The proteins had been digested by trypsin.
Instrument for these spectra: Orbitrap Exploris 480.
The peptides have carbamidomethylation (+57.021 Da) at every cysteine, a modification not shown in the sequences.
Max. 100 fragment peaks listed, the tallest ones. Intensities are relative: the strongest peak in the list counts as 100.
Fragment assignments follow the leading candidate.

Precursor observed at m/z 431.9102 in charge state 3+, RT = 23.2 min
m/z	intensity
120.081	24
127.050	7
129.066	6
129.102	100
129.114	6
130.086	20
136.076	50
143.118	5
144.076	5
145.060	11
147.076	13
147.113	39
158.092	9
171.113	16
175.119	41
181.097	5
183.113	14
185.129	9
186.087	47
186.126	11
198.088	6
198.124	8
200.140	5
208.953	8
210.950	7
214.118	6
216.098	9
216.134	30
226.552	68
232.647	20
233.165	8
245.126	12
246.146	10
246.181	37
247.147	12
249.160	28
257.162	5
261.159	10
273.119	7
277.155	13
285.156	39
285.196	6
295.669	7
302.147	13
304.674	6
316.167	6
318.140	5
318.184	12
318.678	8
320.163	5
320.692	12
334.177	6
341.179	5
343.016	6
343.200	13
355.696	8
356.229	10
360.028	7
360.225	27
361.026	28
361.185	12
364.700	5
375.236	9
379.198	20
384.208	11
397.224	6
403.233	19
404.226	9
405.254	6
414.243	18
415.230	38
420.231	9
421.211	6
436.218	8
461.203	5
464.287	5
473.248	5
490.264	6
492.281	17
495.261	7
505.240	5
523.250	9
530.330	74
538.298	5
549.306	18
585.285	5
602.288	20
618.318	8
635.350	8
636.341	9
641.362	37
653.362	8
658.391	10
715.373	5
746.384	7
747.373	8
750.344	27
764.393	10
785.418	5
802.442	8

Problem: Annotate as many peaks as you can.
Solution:
y1-H2O 129.102
y1-NH3 130.086
imm. Y 136.076
y1 147.113
b3-H2O++ 181.097
b2-H2O 198.124
b2 216.134
y2 246.181
GSQ internal 273.119
VAN internal 285.156
YIG internal 334.177
y3-NH3 343.200
y3 360.225
b3-H2O 361.185
y7-NH3++ 364.700
b3 379.198
YIGS internal 421.211
a4 464.287
b4 492.281
y5 530.330
b5 549.306
b6 636.341
y6-NH3 641.362
y6 658.391
b7-H2O 746.384
b7-NH3 747.373
b7 764.393
y8-NH3 785.418
y8 802.442

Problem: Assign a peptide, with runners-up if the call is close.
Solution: SKYIGSQVANVK (very strong, 99%)

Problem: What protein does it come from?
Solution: WD40-like repeat protein (Ferpe_0712, H9UBE2), residues 153 to 164; it is shared, with other genes numbering 1.

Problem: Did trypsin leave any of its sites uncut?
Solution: 1 altogether: after K2.

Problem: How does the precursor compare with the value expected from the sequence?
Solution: The error is -0.1 ppm relative to the theoretical m/z of 431.9102.